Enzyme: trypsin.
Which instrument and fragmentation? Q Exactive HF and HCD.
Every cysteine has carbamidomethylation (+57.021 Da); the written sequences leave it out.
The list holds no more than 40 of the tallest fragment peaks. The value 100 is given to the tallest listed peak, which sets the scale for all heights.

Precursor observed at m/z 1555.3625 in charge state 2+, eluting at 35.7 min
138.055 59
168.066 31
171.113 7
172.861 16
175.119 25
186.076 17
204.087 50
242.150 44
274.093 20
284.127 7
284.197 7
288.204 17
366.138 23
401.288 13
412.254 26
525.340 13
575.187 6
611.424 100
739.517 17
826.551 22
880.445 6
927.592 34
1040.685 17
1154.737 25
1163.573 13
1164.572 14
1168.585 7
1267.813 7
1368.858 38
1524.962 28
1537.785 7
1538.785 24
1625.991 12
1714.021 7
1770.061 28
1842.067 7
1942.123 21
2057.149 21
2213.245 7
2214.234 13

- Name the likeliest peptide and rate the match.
  AVLQLNEEGVDTAGSTGVTLNLTSKPIILR, probability 99%

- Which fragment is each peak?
  611.42  y5
242.15  int. LQ
1368.86  y12
927.59  y8
1524.96  y14
1770.06  y17
412.25  b4
175.12  y1
1154.74  y10
826.55  y7
2057.15  y20
1942.12  y19
288.20  y2
1040.69  y9
739.52  y6
401.29  y3
2214.23  y22 isotope
525.34  b5
1625.99  y15
171.11  b2
2213.25  y22
284.20  b3
1168.59  b11
1267.81  y11
880.45  b8-NH3